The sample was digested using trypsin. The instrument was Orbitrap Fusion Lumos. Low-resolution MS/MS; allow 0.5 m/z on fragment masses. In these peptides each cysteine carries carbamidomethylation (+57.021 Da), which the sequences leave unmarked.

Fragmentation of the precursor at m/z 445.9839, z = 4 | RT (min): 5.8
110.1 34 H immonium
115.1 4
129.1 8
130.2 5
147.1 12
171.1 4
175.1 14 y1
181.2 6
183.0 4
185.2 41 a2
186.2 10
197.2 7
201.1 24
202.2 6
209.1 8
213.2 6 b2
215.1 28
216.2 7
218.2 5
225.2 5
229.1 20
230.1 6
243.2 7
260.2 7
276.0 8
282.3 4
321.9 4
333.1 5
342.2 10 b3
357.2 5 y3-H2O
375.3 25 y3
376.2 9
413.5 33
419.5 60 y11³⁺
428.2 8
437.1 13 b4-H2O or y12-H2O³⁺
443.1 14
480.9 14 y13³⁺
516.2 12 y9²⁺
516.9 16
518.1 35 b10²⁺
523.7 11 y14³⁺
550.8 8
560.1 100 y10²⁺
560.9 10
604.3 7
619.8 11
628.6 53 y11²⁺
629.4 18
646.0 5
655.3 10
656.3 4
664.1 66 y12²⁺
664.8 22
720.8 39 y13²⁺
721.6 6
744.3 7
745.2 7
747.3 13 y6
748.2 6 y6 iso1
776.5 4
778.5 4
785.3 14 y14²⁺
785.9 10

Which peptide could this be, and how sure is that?
IVELAHSGARPCDISR (confidence 99%)

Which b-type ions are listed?
b2, b3 and b10.

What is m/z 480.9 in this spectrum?
The peak at m/z 480.9 belongs to y13³⁺, i.e. the last 13 residues (LAHSGARPCDISR), charge 3+.

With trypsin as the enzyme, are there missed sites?
Zero.